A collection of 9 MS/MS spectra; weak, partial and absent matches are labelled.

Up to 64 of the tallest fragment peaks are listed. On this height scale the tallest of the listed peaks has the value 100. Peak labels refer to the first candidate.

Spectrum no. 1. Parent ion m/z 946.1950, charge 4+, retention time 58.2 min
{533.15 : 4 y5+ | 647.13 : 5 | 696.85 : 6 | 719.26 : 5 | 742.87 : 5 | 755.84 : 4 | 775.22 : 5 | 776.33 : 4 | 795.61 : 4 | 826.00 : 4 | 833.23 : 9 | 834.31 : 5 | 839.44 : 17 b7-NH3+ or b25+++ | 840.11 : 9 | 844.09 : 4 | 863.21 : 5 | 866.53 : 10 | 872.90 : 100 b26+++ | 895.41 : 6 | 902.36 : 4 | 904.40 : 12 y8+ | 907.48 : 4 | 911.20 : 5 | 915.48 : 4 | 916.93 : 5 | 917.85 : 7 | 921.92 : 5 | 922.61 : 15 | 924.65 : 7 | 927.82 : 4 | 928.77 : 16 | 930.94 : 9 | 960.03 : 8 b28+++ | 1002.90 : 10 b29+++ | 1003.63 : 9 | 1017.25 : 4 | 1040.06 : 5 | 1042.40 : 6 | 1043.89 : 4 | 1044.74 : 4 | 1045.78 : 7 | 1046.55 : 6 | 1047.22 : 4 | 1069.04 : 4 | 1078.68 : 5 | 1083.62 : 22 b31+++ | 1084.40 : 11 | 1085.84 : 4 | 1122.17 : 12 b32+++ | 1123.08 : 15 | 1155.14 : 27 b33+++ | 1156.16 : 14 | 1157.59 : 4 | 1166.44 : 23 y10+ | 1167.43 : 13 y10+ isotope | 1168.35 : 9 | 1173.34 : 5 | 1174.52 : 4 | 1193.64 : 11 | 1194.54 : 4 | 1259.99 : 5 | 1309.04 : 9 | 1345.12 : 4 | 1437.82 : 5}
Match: KRVDVEESEASSSVSISHSASATGNVC[Methylthio]IEEIDVDGK picked at isotope +1 80%; or KRVDVEESEASSSVSISHSASATGN[Deamidated]VC[Methylthio]IEEIDVDGK 10%
Measured neutral mass: 3780.751 Da (M+1 peak)

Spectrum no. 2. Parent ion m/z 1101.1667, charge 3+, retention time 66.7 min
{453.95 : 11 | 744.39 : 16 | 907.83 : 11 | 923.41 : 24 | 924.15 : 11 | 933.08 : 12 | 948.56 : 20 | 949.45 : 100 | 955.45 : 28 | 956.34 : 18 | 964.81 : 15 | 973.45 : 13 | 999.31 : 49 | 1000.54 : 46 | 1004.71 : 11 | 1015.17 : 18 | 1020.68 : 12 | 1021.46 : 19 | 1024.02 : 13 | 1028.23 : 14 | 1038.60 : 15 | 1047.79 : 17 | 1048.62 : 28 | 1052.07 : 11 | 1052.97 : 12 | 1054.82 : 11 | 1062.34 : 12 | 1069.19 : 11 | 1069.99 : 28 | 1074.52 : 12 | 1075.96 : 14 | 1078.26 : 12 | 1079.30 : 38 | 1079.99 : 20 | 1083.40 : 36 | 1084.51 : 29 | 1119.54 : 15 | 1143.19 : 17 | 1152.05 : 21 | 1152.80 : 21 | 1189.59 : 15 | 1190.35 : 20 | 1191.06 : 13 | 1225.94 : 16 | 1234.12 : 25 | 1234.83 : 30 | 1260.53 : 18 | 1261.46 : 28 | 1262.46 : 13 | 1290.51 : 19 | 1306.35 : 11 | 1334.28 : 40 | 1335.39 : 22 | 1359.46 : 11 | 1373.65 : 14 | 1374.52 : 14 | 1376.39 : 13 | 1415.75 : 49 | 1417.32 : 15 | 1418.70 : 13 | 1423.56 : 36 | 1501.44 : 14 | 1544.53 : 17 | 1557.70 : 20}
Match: no confident match
Measured neutral mass: 3300.478 Da

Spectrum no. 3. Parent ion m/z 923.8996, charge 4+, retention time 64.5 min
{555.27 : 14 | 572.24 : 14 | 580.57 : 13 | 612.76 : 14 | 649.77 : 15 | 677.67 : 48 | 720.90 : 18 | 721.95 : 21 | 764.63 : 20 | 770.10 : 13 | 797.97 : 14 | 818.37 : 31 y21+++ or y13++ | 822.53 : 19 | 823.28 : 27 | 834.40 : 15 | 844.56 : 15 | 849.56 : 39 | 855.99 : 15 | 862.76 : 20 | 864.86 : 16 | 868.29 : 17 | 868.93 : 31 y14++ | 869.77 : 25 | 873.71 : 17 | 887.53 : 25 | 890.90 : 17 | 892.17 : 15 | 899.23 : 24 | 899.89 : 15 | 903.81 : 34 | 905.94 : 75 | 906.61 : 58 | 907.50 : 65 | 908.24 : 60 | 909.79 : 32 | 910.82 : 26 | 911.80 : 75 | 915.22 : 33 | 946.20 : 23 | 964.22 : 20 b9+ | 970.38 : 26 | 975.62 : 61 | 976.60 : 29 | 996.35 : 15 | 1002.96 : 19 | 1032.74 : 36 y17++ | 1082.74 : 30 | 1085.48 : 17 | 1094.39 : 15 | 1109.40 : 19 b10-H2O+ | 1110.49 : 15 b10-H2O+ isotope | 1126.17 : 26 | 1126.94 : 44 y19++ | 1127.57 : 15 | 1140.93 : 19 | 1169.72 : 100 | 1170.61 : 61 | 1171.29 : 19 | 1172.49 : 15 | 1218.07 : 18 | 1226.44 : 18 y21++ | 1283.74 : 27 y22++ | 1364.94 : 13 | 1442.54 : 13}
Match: TPQNSADC[Methylthio]TYNLSSTLTLTSTQYN[Deamidated]SHKEYTC[Methylthio]K 45%; or TPQNSADC[Methylthio]TYNLSSTLTLTSTQ[Deamidated]YNSHKEYTC[Methylthio]K 30%
Measured neutral mass: 3691.569 Da

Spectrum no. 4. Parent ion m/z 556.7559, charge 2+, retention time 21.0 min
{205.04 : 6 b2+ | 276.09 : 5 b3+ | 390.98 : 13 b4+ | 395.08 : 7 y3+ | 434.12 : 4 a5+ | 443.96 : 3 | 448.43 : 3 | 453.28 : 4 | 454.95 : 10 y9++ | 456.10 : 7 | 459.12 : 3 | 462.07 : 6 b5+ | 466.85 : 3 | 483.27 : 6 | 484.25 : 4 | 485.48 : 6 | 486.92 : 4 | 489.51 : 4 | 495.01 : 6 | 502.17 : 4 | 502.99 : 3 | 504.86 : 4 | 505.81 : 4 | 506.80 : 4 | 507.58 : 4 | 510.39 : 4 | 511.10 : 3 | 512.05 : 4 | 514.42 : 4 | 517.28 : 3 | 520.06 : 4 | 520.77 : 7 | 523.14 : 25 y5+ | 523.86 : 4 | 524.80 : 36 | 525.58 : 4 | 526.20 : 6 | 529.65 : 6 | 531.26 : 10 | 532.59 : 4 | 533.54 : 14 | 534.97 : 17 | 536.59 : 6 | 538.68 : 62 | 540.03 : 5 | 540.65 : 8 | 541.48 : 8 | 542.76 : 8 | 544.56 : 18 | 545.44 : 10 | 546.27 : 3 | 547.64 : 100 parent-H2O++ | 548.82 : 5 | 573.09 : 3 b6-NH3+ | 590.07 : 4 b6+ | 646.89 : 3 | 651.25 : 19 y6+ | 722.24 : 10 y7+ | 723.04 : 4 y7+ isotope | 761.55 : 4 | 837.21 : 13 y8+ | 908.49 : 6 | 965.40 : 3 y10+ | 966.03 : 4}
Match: FGADAQGAM[Oxidation]TK 99%
Modified residues: oxidation on M9 | Formula: C46H73N13O17S | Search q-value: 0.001 | Measured neutral mass: 1111.497 Da

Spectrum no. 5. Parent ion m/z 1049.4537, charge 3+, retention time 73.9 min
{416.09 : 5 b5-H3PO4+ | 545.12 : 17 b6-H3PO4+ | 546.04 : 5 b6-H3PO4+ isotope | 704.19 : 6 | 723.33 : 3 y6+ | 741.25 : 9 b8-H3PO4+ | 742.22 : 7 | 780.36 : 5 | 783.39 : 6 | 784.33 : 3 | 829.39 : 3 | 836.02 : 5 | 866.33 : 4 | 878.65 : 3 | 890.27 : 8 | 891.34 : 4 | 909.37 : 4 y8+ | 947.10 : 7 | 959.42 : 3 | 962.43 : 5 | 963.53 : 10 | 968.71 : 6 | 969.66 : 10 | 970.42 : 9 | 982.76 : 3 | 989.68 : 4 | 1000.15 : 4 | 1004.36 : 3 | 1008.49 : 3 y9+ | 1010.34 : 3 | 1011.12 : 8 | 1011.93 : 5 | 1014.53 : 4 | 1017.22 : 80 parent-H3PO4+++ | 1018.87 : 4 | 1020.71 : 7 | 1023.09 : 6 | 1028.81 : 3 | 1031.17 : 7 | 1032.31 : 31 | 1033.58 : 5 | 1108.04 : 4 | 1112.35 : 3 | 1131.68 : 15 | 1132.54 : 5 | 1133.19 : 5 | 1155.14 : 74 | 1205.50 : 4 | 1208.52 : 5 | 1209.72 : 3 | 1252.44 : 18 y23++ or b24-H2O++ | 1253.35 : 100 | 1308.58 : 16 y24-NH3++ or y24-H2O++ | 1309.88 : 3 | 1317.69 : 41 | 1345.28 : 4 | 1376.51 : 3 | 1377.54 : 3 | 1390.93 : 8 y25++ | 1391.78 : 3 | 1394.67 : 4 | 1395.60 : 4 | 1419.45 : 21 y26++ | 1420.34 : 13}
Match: S[Phospho]AAGFEPVPEC[Methylthio]SDGAIHSWAVEGPQPEPR 50%; or SAAGFEPVPEC[Methylthio]SDGAIHS[Phospho]WAVEGPQPEPR 25%; or SAAGFEPVPEC[Methylthio]S[Phospho]DGAIHSWAVEGPQPEPR 10%
Measured neutral mass: 3145.339 Da

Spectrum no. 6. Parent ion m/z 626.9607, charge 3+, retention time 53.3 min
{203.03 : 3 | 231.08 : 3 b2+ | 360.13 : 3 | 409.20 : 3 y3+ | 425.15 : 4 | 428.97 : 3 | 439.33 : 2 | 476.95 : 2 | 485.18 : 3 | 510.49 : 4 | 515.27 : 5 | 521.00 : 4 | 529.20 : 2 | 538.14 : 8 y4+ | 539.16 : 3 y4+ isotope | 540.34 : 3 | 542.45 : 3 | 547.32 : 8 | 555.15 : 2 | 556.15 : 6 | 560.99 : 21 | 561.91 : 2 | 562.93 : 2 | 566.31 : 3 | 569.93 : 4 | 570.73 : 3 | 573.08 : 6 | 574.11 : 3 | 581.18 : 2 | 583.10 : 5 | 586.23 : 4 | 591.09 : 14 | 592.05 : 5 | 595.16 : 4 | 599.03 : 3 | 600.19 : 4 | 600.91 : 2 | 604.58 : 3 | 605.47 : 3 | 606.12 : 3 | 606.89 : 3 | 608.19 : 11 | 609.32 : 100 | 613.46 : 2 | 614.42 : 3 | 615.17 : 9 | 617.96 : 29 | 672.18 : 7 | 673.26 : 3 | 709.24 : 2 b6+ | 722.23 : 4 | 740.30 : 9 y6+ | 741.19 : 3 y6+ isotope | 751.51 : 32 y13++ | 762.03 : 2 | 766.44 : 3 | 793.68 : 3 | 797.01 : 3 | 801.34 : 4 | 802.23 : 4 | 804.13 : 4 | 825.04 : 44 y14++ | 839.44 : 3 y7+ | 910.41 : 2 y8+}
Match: TEM[Oxidation]PPHLFAVSDEAYR 80%; or TEM[Oxidation]PPHLFAVSDQ[Deamidated]AYR 10%
Measured neutral mass: 1877.860 Da

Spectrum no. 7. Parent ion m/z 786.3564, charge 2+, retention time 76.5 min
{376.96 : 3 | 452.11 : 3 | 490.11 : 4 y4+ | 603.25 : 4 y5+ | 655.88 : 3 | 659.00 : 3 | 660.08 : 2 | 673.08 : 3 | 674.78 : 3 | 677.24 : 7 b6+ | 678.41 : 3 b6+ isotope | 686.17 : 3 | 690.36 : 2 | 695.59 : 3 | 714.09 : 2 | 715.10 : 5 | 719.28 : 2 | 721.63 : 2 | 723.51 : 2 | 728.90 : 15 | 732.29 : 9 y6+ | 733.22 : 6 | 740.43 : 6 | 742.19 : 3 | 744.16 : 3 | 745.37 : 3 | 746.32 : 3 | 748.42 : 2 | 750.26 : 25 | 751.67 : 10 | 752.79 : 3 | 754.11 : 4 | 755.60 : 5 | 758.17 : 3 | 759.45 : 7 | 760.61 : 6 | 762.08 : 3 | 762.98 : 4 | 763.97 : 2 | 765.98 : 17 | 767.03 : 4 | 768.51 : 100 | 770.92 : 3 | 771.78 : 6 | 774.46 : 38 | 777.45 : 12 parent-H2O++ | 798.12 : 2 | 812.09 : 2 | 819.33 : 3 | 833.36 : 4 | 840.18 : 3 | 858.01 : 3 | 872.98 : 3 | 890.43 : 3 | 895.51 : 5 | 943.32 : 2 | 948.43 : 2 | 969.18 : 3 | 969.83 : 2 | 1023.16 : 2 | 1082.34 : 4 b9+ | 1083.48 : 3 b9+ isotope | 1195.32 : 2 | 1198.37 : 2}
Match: DQQSAFYEILNM[Oxidation]P 55%; or DQQSAFYEILNMP[Oxidation] 10%
Measured neutral mass: 1570.698 Da

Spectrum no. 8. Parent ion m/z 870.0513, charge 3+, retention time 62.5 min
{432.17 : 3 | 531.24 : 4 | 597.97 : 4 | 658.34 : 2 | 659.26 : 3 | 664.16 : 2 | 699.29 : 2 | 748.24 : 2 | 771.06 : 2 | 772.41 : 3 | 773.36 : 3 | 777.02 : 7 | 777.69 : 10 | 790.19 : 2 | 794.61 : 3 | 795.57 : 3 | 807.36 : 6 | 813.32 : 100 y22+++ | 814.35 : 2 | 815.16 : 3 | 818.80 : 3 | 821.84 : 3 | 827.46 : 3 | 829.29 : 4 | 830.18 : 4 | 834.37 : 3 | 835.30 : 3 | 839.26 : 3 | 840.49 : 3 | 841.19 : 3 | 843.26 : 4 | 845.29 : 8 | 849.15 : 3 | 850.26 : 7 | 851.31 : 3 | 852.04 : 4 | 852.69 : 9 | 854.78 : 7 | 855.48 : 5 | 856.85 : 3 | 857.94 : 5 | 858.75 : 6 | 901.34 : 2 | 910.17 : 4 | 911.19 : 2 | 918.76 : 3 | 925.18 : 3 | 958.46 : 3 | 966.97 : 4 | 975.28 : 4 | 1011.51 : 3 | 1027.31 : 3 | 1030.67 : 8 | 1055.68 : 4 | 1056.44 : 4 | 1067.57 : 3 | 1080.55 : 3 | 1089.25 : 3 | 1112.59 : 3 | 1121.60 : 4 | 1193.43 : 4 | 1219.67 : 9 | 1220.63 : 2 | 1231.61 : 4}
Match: GIPVMGHSEGIC[Methylthio]HMYVDSEASVDK picked at isotope +1 70%; or C[Methylthio]GWSEGLTSIKGNC[Methylthio]HNFYTAISK 5%
Measured neutral mass: 2607.132 Da (M+1 peak)

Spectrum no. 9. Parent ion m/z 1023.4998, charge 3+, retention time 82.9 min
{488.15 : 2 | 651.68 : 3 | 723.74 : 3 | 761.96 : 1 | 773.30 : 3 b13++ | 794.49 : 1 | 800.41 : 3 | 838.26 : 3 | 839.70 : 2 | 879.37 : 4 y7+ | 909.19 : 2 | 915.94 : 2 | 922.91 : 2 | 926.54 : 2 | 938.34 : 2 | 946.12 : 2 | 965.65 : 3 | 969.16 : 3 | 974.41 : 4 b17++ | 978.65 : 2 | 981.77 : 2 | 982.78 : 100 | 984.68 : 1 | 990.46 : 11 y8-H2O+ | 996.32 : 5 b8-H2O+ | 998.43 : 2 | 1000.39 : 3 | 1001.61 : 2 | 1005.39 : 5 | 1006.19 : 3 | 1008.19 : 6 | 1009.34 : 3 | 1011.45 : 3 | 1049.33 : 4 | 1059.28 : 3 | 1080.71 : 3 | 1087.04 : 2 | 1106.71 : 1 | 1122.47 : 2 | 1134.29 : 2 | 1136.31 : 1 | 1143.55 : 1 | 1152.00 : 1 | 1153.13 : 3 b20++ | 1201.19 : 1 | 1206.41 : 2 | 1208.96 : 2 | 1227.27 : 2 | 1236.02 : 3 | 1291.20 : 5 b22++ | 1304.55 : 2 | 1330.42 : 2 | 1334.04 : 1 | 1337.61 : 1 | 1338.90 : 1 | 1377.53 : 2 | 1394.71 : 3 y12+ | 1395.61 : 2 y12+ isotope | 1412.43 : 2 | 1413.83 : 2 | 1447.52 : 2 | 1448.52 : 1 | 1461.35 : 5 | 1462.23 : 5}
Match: LEQEFTEHFTAIVQ[Deamidated]GDTLEDIYNQVK 25%; or LEQEFTEHFTAIVQGDTLEDIYNQVK picked at isotope +1 25%; or LEQ[Deamidated]EFTEHFTAIVQGDTLEDIYNQVK 15%
Measured neutral mass: 3067.478 Da

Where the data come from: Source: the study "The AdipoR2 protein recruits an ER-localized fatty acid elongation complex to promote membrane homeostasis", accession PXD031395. Organisms in this study: Caenorhabditis elegans and Homo sapiens. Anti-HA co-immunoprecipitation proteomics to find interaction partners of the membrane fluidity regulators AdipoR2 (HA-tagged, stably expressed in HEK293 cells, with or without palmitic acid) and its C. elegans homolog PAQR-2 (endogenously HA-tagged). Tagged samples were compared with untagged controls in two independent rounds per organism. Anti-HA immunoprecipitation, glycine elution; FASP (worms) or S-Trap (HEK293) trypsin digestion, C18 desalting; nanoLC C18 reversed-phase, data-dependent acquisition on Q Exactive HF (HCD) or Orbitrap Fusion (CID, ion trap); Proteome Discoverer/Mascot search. The sample: material: whole worms; genotype: HA::PAQR-2 (endogenous tag); extract: anti-HA immunoprecipitate; method: Orbitrap Fusion, CID ion trap. Protein cleavage by trypsin. Fragmentation was carried out by CID. Low-resolution MS/MS; allow 0.5 m/z on fragment masses.